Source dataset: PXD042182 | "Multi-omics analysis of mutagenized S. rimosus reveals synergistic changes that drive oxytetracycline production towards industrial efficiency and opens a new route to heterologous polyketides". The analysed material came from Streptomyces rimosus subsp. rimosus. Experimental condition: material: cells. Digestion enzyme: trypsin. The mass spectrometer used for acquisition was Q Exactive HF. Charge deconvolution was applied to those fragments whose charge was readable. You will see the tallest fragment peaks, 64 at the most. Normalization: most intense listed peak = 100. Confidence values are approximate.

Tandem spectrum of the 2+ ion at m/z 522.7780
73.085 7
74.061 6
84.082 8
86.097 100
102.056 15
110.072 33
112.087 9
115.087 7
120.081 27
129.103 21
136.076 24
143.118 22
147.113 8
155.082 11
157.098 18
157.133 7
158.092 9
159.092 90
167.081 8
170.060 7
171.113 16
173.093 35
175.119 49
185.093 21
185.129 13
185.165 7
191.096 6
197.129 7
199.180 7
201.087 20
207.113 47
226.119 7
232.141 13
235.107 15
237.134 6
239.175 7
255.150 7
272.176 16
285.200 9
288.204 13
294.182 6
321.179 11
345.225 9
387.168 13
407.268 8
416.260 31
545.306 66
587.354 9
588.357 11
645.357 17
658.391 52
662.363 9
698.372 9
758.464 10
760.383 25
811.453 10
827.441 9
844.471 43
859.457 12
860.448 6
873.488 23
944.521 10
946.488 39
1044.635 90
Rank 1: AEWLEAIGR
Probability correct: 99%
Formula: C47H73N13O14 | Protein: Acyl-CoA dehydrogenase YdbM (ydbM, A0ABY3ZDR6) | Species: Streptomyces rimosus | Precursor neutral mass: 1043.541 Da | Residues the ladder does not order: A1-E2
Labelled peaks:
73.085 7 unknown
74.061 6 unknown
84.082 8 unknown
86.097 100 imm L/I
102.056 15 imm E
110.072 33 unknown
112.087 9 imm R-17
115.087 7 unknown
120.081 27 unknown
129.103 21 unknown
136.076 24 unknown
143.118 22 internal IG-28
147.113 8 unknown
155.082 11 unknown
157.098 18 unknown
157.133 7 internal AI-28
158.092 9 y1-17
159.092 90 imm W
167.081 8 unknown
170.060 7 unknown
171.113 16 internal IG
173.093 35 a2
175.119 49 y1
185.093 21 unknown
185.129 13 internal AI
185.165 7 unknown
191.096 6 unknown
197.129 7 unknown
199.180 7 unknown
201.087 20 b2
207.113 47 unknown
226.119 7 unknown
232.141 13 y2
235.107 15 unknown
237.134 6 unknown
239.175 7 unknown
255.150 7 unknown
272.176 16 unknown
285.200 9 unknown
288.204 13 unknown
294.182 6 unknown
321.179 11 unknown
345.225 9 y3
387.168 13 b3
407.268 8 unknown
416.260 31 y4
545.306 66 y5
587.354 9 unknown
588.357 11 unknown
645.357 17 unknown
658.391 52 y6
662.363 9 unknown
698.372 9 unknown
758.464 10 unknown
760.383 25 unknown
811.453 10 unknown
827.441 9 y7-17
844.471 43 y7
859.457 12 unknown
860.448 6 unknown
873.488 23 unknown
944.521 10 unknown
946.488 39 unknown
1044.635 90 unknown